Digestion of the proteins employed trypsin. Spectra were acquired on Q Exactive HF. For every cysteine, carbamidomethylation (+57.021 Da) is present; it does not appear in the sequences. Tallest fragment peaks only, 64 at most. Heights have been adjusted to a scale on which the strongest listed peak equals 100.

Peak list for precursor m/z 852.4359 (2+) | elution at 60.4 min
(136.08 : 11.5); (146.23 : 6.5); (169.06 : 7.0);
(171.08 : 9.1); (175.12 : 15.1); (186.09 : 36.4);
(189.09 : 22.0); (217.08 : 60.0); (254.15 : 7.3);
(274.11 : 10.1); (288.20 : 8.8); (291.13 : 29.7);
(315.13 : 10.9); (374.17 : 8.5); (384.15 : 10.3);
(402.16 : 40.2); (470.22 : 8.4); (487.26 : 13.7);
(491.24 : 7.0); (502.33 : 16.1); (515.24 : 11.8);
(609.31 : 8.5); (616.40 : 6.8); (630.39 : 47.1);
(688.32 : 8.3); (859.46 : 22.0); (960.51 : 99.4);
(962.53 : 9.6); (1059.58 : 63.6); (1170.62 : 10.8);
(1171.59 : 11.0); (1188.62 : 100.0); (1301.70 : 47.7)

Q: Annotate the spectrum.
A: 1188.62 (y11) | 960.51 (y9) | 1059.58 (y10) | 217.08 (b2) | 1301.70 (y12) | 630.39 (y6) | 189.09 (a2) | 859.46 (y8) | 502.33 (y4) | 175.12 (y1) | 1171.59 (y11-NH3) | 1170.62 (y11-H2O) | 274.11 (b3) | 288.20 (y2)

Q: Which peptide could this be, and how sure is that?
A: SEGEIEVTNDGATILR
Confidence: fairly high